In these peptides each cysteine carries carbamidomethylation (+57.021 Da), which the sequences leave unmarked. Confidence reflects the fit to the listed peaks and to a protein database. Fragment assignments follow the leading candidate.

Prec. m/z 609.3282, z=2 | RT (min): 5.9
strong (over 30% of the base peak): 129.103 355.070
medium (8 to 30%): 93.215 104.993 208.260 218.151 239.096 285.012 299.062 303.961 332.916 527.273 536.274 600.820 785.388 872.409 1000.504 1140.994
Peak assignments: y1-H2O = 129.103, y2 = 218.151, b9-H2O^2 = 527.273, b9^2 = 536.274, b7 = 872.409, b8 = 1000.504
Best hit: RQLEEESKAK
Assignment confidence: 90%
Close rivals: none
Modifications: none
Molecular formula: C50H88N16O19
Mass error: +0.6 ppm
Share of listed intensity explained: 34%
Backbone bonds with an ion: 3 of 9

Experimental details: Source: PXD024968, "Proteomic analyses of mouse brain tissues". Sample from Mus musculus. Proteins were proteolysed with trypsin. Fragmentation was carried out by HCD, with Q Exactive HF as the instrument.